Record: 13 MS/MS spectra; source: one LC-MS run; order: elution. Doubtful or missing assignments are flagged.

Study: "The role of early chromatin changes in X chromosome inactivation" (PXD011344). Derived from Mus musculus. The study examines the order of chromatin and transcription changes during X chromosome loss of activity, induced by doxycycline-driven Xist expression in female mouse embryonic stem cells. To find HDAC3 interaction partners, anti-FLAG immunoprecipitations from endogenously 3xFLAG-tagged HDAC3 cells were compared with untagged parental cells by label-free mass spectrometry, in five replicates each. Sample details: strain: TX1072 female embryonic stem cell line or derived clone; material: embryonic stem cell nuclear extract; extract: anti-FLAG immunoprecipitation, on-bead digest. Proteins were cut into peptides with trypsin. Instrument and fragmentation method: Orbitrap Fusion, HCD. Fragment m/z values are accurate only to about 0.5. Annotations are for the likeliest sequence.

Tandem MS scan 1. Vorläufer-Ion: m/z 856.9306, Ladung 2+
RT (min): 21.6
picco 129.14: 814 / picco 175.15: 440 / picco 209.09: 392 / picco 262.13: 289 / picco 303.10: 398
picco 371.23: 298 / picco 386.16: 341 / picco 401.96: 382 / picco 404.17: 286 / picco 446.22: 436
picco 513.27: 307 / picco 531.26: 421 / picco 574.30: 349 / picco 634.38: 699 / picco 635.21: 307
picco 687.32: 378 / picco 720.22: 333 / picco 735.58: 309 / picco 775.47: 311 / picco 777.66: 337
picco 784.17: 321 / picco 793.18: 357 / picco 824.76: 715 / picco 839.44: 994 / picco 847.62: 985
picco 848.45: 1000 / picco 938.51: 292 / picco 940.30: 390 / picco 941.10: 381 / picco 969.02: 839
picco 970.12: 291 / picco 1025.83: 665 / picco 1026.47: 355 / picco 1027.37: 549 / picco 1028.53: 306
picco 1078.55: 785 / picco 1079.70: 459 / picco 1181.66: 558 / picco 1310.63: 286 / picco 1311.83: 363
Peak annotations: y1-18 at 129.14, y3-18 at 371.23, b4 at 401.96, y4 at 446.22, b5-18 or b9^2+ at 513.27, b5 at 531.26, y5 at 574.30, b6 at 634.38, b6 13C at 635.21, y6 at 687.32, y12^2+ at 720.22, y13^2+ at 777.66, p-18^2+ at 847.62, y9 at 1078.55, y9 13C at 1079.70, y10 at 1181.66, y11 at 1310.63
Potential peptides: {"TGDKECPFFIKGNQK with an M+1 precursor": "99%"}
Backbone bonds with an ion: 8 of 14; Organism: Mus musculus; Measured neutral mass: 1711.847 Da (M+1 peak); Order not fixed by the main ion series: T1-G2, P7-F9, G12-K15

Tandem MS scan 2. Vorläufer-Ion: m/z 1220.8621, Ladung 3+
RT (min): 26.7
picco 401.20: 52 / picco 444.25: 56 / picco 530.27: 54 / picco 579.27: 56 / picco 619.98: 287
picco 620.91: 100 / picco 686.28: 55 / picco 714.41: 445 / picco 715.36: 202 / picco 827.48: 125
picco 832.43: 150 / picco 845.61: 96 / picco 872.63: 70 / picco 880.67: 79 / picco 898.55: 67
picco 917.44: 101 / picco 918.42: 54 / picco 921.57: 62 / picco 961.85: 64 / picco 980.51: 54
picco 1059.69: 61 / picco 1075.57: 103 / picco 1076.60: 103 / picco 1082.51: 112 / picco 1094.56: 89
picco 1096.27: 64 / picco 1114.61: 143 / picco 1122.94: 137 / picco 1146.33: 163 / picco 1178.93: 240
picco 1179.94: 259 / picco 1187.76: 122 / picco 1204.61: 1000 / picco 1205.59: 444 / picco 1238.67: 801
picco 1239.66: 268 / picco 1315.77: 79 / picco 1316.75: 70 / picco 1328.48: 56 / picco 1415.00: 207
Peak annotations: y5 at 530.27, b8-18 at 686.28, y7 at 714.41, y7 13C at 715.36, y8-18 at 827.48, b9 at 832.43, y8 at 845.61, b20^2+ at 961.85, y10 at 1075.57, b12 at 1114.61, y27^2+ at 1415.00
Potential peptides: {"TGSSATQAQPGKTEDSDSSSEESDSDTEMPSAQAIK with an M+1 precursor": "60%", "another sequence or form": "40%"}
Measured neutral mass: 3659.564 Da (M+1 peak)

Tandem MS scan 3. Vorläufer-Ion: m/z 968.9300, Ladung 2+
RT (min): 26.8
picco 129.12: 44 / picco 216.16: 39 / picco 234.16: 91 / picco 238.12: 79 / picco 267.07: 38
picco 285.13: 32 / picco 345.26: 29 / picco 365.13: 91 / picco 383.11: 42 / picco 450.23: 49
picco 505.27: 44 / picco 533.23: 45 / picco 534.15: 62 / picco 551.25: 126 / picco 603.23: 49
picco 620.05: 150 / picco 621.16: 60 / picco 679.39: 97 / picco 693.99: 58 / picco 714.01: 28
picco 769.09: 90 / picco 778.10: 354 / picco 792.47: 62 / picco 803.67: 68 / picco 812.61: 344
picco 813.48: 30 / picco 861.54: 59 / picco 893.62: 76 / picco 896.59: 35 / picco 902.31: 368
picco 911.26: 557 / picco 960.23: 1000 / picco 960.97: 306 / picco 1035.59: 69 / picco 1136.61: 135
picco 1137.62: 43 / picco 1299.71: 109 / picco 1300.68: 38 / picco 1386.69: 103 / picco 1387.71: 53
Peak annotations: y1-18 at 129.12, y2 at 234.16, b3-98 at 285.13, y3-18 at 345.26, b3-18 at 365.13, b3 at 383.11, y4 at 450.23, b5-18 at 533.23, b5-17 at 534.15, b5 or y5 at 551.25, y6 at 679.39, y14-18^2+ at 769.09, y14^2+ at 778.10, y7 at 792.47, b15-98^2+ at 803.67, y15-98^2+ at 812.61, y15^2+ at 861.54, b8 at 902.31, p-18^2+ at 960.23, y9 at 1035.59, y10 at 1136.61, y10 13C at 1137.62, y11 at 1299.71, y11 13C at 1300.68, y12 at 1386.69, y12 13C at 1387.71
Potential peptides: {"QSS[Phospho]PASYTNELKTSESK": "98%"}
Backbone bonds with an ion: 10 of 16; Organism: Mus musculus; Measured neutral mass: 1935.845 Da; Order not fixed by the main ion series: Q1-S2, P4-A5, N9-E10, K12-T13, S14-E15, S16-K17

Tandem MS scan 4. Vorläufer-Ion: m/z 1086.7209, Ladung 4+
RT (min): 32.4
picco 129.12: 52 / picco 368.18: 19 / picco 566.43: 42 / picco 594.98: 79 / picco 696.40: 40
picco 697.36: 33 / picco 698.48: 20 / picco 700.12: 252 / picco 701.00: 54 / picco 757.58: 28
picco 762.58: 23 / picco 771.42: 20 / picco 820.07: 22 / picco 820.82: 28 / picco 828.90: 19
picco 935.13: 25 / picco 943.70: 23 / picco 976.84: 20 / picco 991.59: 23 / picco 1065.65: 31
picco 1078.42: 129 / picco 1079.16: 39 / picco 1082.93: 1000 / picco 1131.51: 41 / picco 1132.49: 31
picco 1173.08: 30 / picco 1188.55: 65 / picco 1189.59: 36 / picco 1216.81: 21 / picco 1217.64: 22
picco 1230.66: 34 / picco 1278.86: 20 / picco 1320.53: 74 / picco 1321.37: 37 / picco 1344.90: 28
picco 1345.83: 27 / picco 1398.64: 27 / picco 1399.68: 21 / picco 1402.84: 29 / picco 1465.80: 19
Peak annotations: y1-18 at 129.12, b3-18 at 368.18, y9^2+ at 566.43, y10^2+ at 594.98, y12^2+ at 700.12, y13^2+ at 757.58, b15^2+ at 771.42, y9 at 1131.51, y9 13C at 1132.49, y21^2+ at 1173.08, y10 at 1188.55, y10 13C at 1189.59, y34^3+ at 1216.81, y37^3+ at 1320.53, y24^2+ at 1344.90, y12 at 1398.64, y12 13C at 1399.68
Potential peptides: {"QEKPVN[Deamidated]GEDKGDSGVDTQNSEGNADEEDPLGPNCYYDKTK": "55%", "Q[Deamidated]EKPVNGEDKGDSGVDTQNSEGNADEEDPLGPNCYYDKTK": "5%", "another sequence or form": "40%"}
Localization is not certain.
Measured neutral mass: 4342.854 Da

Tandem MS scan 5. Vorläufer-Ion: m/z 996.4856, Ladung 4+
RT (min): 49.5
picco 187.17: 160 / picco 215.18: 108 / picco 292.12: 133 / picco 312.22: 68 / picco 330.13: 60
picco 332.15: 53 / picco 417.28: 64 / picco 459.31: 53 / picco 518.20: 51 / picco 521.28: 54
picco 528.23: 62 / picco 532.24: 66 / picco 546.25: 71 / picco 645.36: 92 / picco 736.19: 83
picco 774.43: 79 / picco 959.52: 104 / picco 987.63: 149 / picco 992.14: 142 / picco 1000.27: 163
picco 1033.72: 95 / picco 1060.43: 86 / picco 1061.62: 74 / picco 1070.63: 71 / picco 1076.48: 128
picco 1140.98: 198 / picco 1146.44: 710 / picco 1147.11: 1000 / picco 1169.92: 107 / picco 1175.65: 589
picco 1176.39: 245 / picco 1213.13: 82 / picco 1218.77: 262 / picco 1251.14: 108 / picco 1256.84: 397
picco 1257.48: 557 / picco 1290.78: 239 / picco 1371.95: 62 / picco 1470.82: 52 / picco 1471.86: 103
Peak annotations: a2 at 187.17, b2 at 215.18, b3-18 at 312.22, b3 at 330.13, y3 at 417.28, b4 at 459.31, a5 at 518.20, b5-18 at 528.23, y4 at 532.24, b5 at 546.25, y5 at 645.36, b13^2+ at 736.19, y6 at 774.43, y8 at 959.52, y18^2+ at 1000.27, y28^3+ at 1033.72, y29^3+ at 1076.48, y31^3+ at 1146.44, y32^3+ at 1175.65, y23^2+ or y34^3+ at 1256.84, y35^3+ at 1290.78, y25^2+ at 1371.95, b13 at 1470.82
Potential peptides: {"LTDESPIQENLTEKGNTLPERTSGEPSVNAEIDQNR with an M+1 precursor": "45%", "LTDESPIQEN[Deamidated]LTEKGNTLPERTSGEPSVNAEIDQNR": "10%", "LTDESPIQENLTEKGN[Deamidated]TLPERTSGEPSVNAEIDQNR": "10%", "LTDESPIQ[Deamidated]ENLTEKGNTLPERTSGEPSVNAEIDQNR": "10%", "another sequence or form": "25%"}
Measured neutral mass: 3981.913 Da (M+1 peak)

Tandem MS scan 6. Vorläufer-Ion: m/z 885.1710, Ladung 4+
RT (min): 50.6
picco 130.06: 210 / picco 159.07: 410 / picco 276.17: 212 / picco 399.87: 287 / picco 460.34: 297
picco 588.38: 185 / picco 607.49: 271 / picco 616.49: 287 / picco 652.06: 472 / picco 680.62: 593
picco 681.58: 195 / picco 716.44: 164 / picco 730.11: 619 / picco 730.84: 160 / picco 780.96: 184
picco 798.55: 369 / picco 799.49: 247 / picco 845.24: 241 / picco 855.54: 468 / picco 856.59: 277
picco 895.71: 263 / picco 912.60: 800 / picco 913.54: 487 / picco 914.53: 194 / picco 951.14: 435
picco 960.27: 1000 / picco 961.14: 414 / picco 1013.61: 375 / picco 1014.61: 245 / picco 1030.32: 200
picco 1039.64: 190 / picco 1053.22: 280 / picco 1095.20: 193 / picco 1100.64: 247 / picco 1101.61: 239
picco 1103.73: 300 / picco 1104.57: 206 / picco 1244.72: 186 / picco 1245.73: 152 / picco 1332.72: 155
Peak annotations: immonium W at 159.07, y2 at 276.17, y7^2+ at 399.87, y4 at 460.34, y5 at 588.38, b14^2+ at 780.96, y7 at 798.55, y7 13C at 799.49, y8 at 855.54, y8 13C at 856.59, y9 at 912.60, y9 13C at 913.54, b17^2+ at 960.27, y10 at 1013.61, y10 13C at 1014.61, b19-18^2+ at 1095.20, y11 at 1100.64, y13 at 1244.72, y13 13C at 1245.73
Potential peptides: {"RTEHN[Deamidated]QSYSQAGVTETEWTSGSSTGGPLQALTR": "40%", "RTEHNQ[Deamidated]SYSQAGVTETEWTSGSSTGGPLQALTR": "30%", "RTEHNQSYSQAGVTETEWTSGSSTGGPLQALTR with an M+1 precursor": "15%", "RTEHNQSYSQ[Deamidated]AGVTETEWTSGSSTGGPLQALTR": "10%"}
Organism: Mus musculus; Measured neutral mass: 3536.655 Da

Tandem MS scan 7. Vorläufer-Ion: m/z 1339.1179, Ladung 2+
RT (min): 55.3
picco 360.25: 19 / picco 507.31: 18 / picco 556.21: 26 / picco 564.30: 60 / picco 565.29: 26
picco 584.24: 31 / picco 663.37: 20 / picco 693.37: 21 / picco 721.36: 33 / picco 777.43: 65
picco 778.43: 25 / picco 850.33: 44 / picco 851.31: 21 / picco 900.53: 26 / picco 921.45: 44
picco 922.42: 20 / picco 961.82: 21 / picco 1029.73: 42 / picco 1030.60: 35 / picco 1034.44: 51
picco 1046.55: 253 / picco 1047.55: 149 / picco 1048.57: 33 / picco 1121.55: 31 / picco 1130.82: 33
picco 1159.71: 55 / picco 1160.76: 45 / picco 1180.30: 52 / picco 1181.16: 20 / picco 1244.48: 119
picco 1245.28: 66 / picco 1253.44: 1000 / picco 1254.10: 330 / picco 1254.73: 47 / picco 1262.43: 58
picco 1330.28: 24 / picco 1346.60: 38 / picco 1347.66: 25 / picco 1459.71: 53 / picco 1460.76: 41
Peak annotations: y7 at 777.43, y7 13C at 778.43
Potential peptides: {"SSQGSSTAANEAPGSVFCSMSQKSSLK with an M+1 precursor": "40%", "another sequence or form": "60%"}
Measured neutral mass: 2676.221 Da (M+1 peak)

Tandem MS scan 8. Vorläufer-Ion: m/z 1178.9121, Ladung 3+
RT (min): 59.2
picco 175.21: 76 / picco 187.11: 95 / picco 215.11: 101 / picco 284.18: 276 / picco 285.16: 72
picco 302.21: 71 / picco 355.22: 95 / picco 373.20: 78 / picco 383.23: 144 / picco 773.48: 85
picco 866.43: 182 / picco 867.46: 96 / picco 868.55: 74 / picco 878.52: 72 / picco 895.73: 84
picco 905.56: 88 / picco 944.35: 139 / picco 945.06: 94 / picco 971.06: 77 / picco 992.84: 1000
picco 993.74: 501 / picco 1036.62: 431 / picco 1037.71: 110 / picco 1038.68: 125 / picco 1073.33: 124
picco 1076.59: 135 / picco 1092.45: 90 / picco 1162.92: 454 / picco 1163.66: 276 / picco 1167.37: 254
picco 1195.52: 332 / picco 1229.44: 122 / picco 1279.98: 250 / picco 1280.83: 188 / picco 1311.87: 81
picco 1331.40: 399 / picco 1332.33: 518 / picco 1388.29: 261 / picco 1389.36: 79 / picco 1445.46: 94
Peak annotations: y1 at 175.21, a2 at 187.11, b2 at 215.11, b3-18 at 284.18, b3 at 302.21, a4 at 373.20, b4-18 at 383.23, y7 at 866.43, y7 13C at 867.46, y15^2+ at 895.73, y16^2+ at 944.35, y17^2+ at 992.84, y9 at 1076.59, y21^2+ or b23^2+ at 1229.44, y22^2+ at 1279.98, y23^2+ at 1331.40
Potential peptides: {"ITSVSTGNLCTEEQSPPPRPEAYPIPTQTYTR with an M+1 precursor": "40%", "ITSVSTGNLCTEEQ[Deamidated]SPPPRPEAYPIPTQTYTR": "5%", "ITSVSTGNLCTEEQSPPPRPEAYPIPTQ[Deamidated]TYTR": "5%", "another sequence or form": "50%"}
Measured neutral mass: 3533.714 Da (M+1 peak)

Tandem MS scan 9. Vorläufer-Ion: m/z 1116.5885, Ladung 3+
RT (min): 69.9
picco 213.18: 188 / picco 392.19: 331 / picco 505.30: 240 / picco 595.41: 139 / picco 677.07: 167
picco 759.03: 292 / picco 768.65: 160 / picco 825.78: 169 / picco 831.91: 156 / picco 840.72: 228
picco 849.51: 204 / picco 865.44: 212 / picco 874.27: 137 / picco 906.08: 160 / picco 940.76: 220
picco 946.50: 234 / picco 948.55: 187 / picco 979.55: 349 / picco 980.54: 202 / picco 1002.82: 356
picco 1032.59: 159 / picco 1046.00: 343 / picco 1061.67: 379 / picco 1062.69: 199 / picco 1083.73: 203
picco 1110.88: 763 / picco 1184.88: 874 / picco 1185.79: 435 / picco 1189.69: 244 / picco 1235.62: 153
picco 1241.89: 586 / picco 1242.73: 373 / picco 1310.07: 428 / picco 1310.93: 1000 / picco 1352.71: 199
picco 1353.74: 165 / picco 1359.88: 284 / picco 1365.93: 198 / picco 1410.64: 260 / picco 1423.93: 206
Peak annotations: b2 at 213.18, y4 at 392.19, y5 at 505.30, y11^2+ at 595.41, y12^2+ or y18^3+ at 677.07, y15^2+ at 825.78, b15^2+ at 849.51, b8 at 865.44, b16^2+ at 906.08, y25^3+ at 940.76, y9 at 946.50, b25^3+ at 948.55, b9 at 979.55, b9 13C at 980.54, y27^3+ at 1002.82, y28^3+ at 1046.00, y10 at 1061.67, y10 13C at 1062.69, y21^2+ at 1184.88, y11 at 1189.69, b22-18^2+ at 1235.62, y22^2+ at 1241.89, y23^2+ at 1310.07, y12 at 1352.71, y12 13C at 1353.74, y24^2+ at 1359.88, y25^2+ at 1410.64, y13 at 1423.93
Potential peptides: {"VLESVTVHNPENQSYLIAYKDSQLIISSAK with an M+1 precursor": "80%", "another sequence or form": "20%"}
Measured neutral mass: 3346.744 Da (M+1 peak)

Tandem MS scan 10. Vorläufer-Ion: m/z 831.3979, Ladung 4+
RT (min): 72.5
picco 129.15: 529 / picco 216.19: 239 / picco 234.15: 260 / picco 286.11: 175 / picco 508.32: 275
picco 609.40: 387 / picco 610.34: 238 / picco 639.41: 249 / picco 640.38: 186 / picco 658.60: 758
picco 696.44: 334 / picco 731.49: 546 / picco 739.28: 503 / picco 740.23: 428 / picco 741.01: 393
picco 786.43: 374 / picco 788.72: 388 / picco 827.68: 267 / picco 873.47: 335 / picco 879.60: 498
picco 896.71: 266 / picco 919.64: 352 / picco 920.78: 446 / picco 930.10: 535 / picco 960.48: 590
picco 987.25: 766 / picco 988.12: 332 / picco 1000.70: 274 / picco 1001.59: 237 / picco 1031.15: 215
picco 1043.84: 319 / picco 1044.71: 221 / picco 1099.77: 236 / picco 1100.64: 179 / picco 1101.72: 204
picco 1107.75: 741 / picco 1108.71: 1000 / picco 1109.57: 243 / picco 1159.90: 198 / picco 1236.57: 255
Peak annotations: b2 at 216.19, y3 at 508.32, y4 at 639.41, b14^2+ at 731.49, y5 at 786.43, b22^3+ or b15^2+ at 788.72, y6 at 873.47, y7 at 960.48, b20^2+ at 1043.84, y19^2+ or b21-18^2+ at 1099.77, b21^2+ at 1108.71, y9 at 1236.57
Potential peptides: {"SKPLQ[Deamidated]EAVDRGHAADGPENLEFSSFMFWR": "45%", "SKPLQEAVDRGHAADGPENLEFSSFMFWR with an M+1 precursor": "20%", "SKPLQEAVDRGHAADGPEN[Deamidated]LEFSSFMFWR": "15%", "SKPLQEAVDR[Deamidated]GHAADGPENLEFSSFMFWR": "10%", "another sequence or form": "10%"}
Organism: Mus musculus; Measured neutral mass: 3321.562 Da

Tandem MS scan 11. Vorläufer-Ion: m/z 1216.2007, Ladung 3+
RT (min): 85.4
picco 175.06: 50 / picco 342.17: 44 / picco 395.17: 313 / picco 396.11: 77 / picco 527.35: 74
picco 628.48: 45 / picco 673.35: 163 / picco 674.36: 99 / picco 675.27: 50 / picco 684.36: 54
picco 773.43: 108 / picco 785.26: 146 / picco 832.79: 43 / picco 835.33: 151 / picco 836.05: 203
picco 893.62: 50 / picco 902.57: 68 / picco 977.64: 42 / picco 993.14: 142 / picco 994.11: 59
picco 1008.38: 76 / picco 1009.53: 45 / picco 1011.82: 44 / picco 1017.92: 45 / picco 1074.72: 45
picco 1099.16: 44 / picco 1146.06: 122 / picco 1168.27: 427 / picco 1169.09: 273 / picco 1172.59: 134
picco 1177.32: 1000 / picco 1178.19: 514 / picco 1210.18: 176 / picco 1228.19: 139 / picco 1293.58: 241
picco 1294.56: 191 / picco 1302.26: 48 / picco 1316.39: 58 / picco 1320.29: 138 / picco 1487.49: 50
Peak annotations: y1 at 175.06, y3 at 395.17, y3 13C at 396.11, b6 at 527.35, y5 at 673.35, b8 at 773.43, y20^3+ at 785.26, y14^2+ at 835.33, b9 at 902.57, y17^2+ at 993.14, y8 at 1008.38, y8 13C at 1009.53, y20-18^2+ at 1168.27, y20^2+ at 1177.32, p-18^3+ at 1210.18, b12 at 1293.58, b12 13C at 1294.56, b27^2+ at 1487.49
Potential peptides: {"GGPPFAFVEFEDPRDAEDAVYGRDGYDYDGYR with an M+1 precursor": "40%", "another sequence or form": "60%"}
Measured neutral mass: 3645.580 Da (M+1 peak)

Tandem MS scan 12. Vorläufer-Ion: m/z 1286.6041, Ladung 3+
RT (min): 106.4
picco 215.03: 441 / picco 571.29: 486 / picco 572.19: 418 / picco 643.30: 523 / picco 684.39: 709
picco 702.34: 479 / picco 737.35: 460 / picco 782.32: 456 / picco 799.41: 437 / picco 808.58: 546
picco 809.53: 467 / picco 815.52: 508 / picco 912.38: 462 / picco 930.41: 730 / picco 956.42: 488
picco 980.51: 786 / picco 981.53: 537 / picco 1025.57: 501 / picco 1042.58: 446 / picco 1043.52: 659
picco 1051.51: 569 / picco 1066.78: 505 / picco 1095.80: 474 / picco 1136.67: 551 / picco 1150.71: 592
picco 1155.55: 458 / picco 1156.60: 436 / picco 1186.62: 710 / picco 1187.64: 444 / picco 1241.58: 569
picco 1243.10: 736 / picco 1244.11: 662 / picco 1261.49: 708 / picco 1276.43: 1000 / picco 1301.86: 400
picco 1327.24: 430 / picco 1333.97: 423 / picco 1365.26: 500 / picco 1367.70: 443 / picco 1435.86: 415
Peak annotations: y7 at 815.52, y8 at 912.38, y21^2+ at 1243.10
Potential peptides: {"VSSENGVWSVAAGQDYSLFLVDTEDFQPGLYYSGR with an M+1 precursor": "35%", "VSSEN[Deamidated]GVWSVAAGQDYSLFLVDTEDFQPGLYYSGR": "10%", "another sequence or form": "55%"}
The 1 Da shift has two readings: isotope or deamidation.
Measured neutral mass: 3856.790 Da (M+1 peak)

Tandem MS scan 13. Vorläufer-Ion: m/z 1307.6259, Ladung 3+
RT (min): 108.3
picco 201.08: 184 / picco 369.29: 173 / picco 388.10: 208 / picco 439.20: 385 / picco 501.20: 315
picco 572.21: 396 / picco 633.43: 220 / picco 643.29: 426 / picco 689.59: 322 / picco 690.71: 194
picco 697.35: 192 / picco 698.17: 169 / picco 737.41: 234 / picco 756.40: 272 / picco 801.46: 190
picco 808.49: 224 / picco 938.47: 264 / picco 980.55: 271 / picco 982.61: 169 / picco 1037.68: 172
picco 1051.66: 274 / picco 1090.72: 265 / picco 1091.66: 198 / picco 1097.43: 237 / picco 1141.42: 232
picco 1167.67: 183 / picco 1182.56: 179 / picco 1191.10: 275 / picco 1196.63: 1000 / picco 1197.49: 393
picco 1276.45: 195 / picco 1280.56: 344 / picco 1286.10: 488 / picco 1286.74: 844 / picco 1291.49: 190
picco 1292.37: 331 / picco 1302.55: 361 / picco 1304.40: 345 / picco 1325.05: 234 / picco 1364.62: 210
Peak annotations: b2 at 201.08, y4 at 501.20, y11^2+ at 633.43, y7 at 801.46, y8 at 938.47, y16^2+ at 980.55, y9 at 1037.68, b19^2+ at 1090.72, y18^2+ at 1097.43
Potential peptides: {"VTCVVVDISKDDPEVQFSW[Dioxidation]FVDDVEVHTAQTQPR": "30%", "another sequence or form": "70%"}
Measured neutral mass: 3919.856 Da